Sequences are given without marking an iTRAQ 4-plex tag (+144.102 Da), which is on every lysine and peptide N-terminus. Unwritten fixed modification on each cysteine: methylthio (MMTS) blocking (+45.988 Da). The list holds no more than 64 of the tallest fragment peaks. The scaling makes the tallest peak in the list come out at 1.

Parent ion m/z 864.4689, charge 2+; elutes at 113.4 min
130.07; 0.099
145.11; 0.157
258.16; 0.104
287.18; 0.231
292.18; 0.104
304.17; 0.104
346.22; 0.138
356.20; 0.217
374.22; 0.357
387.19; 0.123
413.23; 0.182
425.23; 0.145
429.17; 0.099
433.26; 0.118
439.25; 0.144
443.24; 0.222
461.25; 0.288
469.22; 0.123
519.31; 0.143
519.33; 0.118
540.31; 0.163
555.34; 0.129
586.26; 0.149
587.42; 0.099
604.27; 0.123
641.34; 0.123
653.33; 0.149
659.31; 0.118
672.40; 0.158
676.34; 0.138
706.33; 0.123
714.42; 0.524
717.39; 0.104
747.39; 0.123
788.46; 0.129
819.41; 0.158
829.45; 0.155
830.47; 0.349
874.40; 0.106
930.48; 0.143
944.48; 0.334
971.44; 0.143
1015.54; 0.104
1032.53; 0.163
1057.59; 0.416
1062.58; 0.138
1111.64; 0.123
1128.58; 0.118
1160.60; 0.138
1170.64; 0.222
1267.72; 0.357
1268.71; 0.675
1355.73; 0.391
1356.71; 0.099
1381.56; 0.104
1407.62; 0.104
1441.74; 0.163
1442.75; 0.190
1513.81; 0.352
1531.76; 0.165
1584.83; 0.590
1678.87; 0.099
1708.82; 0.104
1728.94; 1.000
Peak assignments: 145.11 cleaved tag, 287.18 b2, 346.22 a3, 356.20 b3-H2O, 374.22 b3, 439.25 internal PLLD, 443.24 b4-H2O, 461.25 b4, 714.42 y7, 829.45 y8, 944.48 y9, 1170.64 y11, 1267.72 y12, 1441.74 y14, 1442.75 y14+i
Peptide: AASSPLLDDINLAGAR (prob. 90%)
Elemental formula: C71[13C]3H126N21[15N]O25; Calculated monoisotopic mass: 1726.9335 Da; Precursor mass error: -6.0 ppm; Share of listed intensity explained: 29%; Bond coverage: 7 of 15; Protein: Cell division protein FtsZ (ftsZ, A0A2W1KUG3); Order not fixed by the main ion series: A1-A2, I10-R16

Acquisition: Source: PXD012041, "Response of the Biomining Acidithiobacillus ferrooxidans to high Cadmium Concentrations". The material is from Acidithiobacillus ferrooxidans ATCC 53993. Proteins were cut into peptides with trypsin. Mass spectrometer used: TripleTOF 5600.